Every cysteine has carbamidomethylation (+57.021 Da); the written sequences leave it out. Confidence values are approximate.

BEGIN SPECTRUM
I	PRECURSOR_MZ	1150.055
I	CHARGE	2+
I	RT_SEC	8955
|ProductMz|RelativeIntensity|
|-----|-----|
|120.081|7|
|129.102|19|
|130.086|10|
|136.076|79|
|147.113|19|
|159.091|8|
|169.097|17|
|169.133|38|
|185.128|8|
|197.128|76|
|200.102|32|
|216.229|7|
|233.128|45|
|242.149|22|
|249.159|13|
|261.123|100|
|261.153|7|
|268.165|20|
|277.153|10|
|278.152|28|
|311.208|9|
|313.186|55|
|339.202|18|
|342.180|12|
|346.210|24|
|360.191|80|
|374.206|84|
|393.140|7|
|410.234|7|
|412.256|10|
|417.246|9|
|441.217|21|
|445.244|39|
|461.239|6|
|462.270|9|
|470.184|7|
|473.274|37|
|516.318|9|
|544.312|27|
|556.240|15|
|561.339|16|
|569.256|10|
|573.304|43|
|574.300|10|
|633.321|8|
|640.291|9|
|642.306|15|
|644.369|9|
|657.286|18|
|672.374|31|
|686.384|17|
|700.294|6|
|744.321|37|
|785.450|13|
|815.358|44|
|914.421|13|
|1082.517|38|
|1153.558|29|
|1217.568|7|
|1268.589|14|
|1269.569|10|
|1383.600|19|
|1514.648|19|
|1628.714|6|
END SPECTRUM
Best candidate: VPYIAQIMN[Deamidated]DAPAVASTDYMK, probability 98%
PTMs: deamidation on N9
Elemental formula: C102H159N23O33S2
Share of listed intensity explained: 82%
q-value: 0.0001
Source protein: Pyruvate dehydrogenase E1 component (aceE, B4F0Y8)
Protein's organism: Proteus mirabilis
Measured neutral mass: 2298.095 Da
Residues the ladder does not order: V1-P2, P12-A13
Matched peaks: 261.123 -> y2-NH3 | 374.206 -> PYI internal | 360.191 -> b3 | 136.076 -> Y immonium | 197.128 -> b2 | 313.186 -> IAQ internal | 815.358 -> y7 | 573.304 -> PYIAQ internal | 445.244 -> PYIA internal | 169.133 -> a2 | 1082.517 -> y10 | 473.274 -> b4 | 744.321 -> y6 | 200.102 -> AQ internal | 672.374 -> b6 | 1153.558 -> y11 | 278.152 -> y2 | 544.312 -> b5 | 242.149 -> QI internal | 441.217 -> y3 | 268.165 -> PAV internal | 147.113 -> y1 | 1383.600 -> y13 | 129.102 -> y1-H2O | 1514.648 -> y14 | 657.286 -> y5 | 339.202 -> APAV internal | 686.384 -> PYIAQI internal | 169.097 -> AP internal | 556.240 -> y4 | 1268.589 -> y12 | 785.450 -> b7 | 914.421 -> y8 | 249.159 -> YI-CO internal | 342.180 -> b3-H2O | 277.153 -> YI internal | 130.086 -> y1-NH3 | 516.318 -> a5 | 185.128 -> IA internal | 1217.568 -> b11

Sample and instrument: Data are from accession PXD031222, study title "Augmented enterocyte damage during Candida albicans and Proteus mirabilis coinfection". Species in the dataset: Candida albicans and Proteus mirabilis HI4320. Sample conditions: strain: HI4320; medium: KBM cell culture medium; treatment: none (unconditioned medium); time: 5 h. The peptides come from proteins digested with trypsin. Acquisition was done on Q Exactive HF.